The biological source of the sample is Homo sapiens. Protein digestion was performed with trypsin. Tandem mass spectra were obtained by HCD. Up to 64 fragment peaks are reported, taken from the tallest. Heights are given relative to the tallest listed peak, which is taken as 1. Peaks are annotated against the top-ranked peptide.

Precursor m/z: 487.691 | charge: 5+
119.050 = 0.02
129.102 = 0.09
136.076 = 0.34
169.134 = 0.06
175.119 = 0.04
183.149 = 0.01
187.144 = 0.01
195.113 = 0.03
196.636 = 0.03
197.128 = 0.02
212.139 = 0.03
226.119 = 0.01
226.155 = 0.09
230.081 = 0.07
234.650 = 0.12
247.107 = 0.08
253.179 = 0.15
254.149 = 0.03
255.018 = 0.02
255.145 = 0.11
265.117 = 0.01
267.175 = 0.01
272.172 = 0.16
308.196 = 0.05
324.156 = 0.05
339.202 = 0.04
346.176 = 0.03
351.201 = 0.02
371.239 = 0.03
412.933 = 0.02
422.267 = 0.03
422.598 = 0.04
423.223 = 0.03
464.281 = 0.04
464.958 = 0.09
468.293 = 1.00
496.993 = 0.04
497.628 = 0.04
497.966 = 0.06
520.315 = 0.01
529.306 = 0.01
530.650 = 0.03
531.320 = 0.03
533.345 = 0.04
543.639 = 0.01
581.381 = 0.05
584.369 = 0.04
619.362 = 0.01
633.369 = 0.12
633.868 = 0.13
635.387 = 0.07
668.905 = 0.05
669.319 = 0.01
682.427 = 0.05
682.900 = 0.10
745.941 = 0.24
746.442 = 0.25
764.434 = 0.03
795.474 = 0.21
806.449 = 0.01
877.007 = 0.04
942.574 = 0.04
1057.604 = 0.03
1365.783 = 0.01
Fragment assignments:
175.12,y1 +R
272.17,y2 +P
371.24,y3 +V
468.29,y4 +P
234.65,y4^2+
581.38,y5 +I
682.43,y6 +T
226.16,b2 +PK
533.35,b5 +PPI
267.18,b5^2+
584.37,b11^2+
422.27,b12^3+ +P
745.94,b14^2+ +PE
497.63,b14^3+
795.47,b15^2+ +V
530.65,b15^3+
877.01,b16^2+ +Y
255.15,y2-NH3
169.13,internal PV-CO
195.11,internal PP
197.13,internal PV
226.12,internal PQ
247.11,internal YT-H2O
265.12,internal YT
308.20,internal PPI
324.16,internal PPE
339.20,internal PQL
423.22,internal PPEV
635.39,internal PAKPQL
136.08,imm. Y
422.60,b12^3+ 13C
497.97,b14^3+ 13C
746.44,b14^2+ 13C
Call: PKPPIPAKPQLPPEVYTIPVPR
Match probability: 99%
Mods: none | Monoisotopic mass: 2433.4148 Da | Protein: SH2 domain-containing protein 2A (SH2D2A, Q9NP31) | Organism: Homo sapiens